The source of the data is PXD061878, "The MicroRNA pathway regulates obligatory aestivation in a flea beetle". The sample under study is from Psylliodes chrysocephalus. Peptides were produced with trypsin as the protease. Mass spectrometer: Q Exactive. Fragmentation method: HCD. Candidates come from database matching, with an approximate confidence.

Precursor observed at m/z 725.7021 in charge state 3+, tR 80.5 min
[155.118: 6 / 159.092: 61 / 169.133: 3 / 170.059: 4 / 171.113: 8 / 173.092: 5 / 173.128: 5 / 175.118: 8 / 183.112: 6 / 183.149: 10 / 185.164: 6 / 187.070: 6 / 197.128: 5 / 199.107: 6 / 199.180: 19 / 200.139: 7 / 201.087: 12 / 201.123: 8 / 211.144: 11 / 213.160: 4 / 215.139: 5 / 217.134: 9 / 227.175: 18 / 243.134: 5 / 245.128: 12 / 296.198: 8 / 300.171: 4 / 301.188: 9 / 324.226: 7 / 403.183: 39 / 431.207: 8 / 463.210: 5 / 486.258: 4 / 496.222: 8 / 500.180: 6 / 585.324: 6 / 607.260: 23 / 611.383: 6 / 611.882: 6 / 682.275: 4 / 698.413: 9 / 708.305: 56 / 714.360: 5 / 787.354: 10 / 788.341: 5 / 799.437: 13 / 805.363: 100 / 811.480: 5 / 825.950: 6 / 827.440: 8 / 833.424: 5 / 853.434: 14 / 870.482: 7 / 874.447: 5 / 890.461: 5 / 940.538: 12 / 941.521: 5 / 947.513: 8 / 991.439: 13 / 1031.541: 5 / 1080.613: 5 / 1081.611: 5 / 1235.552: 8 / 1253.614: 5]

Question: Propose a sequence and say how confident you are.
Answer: ILVGDSLLEPFWPTGSGC[+57.0215]AR
Match probability: 99%

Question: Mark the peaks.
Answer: {"805.363": "y8", "159.092": "Imm-W", "708.305": "y7", "403.183": "y8^2+", "607.260": "y6", "199.180": "a2", "227.175": "b2", "991.439": "y9", "940.538": "b9", "245.128": "internal PF", "787.354": "y8-18", "217.134": "internal PF-28", "698.413": "b7", "496.222": "y9^2+", "431.207": "internal PFW", "201.123": "internal SL", "171.113": "internal PT-28", "1235.552": "y11", "175.118": "y1", "585.324": "b6", "199.107": "internal PT", "183.112": "internal SL-18", "185.164": "internal LV-28", "173.128": "internal SL-28", "215.139": "internal LE-28", "243.134": "internal LE", "811.480": "b8", "788.341": "y8-17", "463.210": "y4", "213.160": "internal LV"}